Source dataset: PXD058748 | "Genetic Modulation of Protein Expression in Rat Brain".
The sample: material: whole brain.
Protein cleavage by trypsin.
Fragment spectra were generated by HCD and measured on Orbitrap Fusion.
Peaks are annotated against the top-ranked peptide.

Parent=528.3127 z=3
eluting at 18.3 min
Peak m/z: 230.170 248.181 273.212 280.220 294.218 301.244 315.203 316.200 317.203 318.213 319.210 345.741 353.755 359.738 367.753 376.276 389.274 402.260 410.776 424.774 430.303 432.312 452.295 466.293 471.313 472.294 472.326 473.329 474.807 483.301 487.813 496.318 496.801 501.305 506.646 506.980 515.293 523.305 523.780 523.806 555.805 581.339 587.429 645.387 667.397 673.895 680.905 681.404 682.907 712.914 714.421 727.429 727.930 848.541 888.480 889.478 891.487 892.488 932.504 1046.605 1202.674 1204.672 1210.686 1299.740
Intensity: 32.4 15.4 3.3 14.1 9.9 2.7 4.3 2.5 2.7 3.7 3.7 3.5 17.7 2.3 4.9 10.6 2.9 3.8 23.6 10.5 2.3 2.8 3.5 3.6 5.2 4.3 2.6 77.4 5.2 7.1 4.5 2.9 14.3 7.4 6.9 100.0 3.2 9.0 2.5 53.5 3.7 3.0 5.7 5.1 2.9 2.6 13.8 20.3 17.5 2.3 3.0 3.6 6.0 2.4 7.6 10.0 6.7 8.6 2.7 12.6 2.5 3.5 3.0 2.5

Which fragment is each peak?
376.28 → y1
473.33 → y2
587.43 → b1
294.22 → b1^2+
367.75 → b2^2+
848.54 → b3
424.77 → b3^2+
555.81 → b5^2+
932.50 → y6-CH4SO
1046.61 → b5-CH4SO
506.98 → parent-CH4SO^3+
230.17 → whole tag

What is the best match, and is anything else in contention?
(tmt)-K(tmt)FNM(ox)DPK(tmt)
Certainty: 95%

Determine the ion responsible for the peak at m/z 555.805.
m/z 555.805 = b5^2+; the first 5 residues (KFNMD), charge 2+.